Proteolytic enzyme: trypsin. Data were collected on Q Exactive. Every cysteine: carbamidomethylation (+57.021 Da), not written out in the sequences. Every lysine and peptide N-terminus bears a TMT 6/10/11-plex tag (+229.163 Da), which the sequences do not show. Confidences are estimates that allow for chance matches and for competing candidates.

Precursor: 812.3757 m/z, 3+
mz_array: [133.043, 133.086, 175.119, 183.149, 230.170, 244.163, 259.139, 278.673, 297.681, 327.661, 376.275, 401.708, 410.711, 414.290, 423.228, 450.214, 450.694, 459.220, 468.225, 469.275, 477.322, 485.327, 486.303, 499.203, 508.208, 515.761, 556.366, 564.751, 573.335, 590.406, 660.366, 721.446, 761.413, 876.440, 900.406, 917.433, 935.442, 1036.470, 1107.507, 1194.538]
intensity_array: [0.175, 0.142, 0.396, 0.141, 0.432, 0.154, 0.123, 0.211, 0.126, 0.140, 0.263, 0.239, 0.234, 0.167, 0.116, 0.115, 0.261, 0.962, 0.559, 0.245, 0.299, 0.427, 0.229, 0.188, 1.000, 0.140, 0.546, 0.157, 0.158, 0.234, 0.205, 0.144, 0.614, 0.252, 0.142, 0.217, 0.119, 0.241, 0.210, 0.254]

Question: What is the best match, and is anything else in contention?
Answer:
- TRS[Phospho]MDDLLSACDTSSPLTR, 0.85
- T[Phospho]RSMDDLLSACDTSSPLTR, 0.10
Localization is not certain.

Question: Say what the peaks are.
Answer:
| m/z | ion |
|---|---|
| 133.04 | immonium C(cam) |
| 175.12 | y1 |
| 230.17 | intact tag |
| 244.16 | b2^2 |
| 259.14 | y2-NH3 |
| 278.67 | b3-H3PO4^2 |
| 327.66 | b3^2 |
| 401.71 | b5-H3PO4^2 |
| 450.69 | b5^2 |
| 459.22 | b6-H3PO4^2 |
| 469.28 | y4-NH3 |
| 486.30 | y4 |
| 499.20 | b6-H2O^2 |
| 508.21 | b6^2 |
| 515.76 | b7-H3PO4^2 |
| 564.75 | b7^2 |
| 573.34 | y5 |
| 660.37 | y6 |
| 761.41 | y7 |
| 876.44 | y8 |
| 917.43 | b6-H3PO4 |
| 1036.47 | y9 |
| 1107.51 | y10 |
| 1194.54 | y11 |

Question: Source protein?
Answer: Phosphatidylinositol-3,5-bisphosphate 3-phosphatase MTMR4 (MTMR4, Q9NYA4), residues 608 to 626.

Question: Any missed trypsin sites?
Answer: Count: 1. Location: after R2.